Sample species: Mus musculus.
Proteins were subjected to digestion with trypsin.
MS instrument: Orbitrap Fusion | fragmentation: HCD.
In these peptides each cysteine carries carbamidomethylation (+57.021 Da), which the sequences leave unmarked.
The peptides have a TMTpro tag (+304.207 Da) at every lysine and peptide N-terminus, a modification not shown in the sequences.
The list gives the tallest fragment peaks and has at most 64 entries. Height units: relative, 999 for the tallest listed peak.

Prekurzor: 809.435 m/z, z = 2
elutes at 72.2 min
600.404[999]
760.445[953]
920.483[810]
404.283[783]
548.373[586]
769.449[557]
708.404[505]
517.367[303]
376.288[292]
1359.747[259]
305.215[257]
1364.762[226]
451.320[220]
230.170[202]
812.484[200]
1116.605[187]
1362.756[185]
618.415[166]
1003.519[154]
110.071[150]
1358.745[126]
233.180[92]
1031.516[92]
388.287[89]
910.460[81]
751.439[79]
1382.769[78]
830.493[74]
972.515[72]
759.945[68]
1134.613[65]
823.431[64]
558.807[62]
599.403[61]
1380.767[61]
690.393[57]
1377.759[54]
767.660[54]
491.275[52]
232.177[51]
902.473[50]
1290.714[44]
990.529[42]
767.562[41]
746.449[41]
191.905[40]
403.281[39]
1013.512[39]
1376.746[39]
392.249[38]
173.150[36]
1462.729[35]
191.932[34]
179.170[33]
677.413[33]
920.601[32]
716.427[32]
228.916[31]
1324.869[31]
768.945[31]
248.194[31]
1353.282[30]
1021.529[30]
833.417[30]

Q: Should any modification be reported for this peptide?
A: Yes, this peptide has phosphorylation on T3.

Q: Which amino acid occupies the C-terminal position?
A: It is lysine (K).

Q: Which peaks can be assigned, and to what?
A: intact tag at 305.215, a1 at 376.288, b1 at 404.283, y1 at 451.320, b2 at 517.367, y2 at 548.373, y7-H3PO4++ at 558.807, b3-H3PO4 at 600.404, y3-H2O at 690.393, y3 at 708.404, prec-H3PO4++ at 760.445, b5-H3PO4 at 812.484, y4 at 823.431, y5-H2O at 902.473, b5 at 910.460, y5 at 920.483, b6-H3PO4 at 972.515, y6-H3PO4 at 1003.519, y7-H3PO4 at 1116.605

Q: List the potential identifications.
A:
1) VLT[+79.9663]PDCPK (confidence 99%)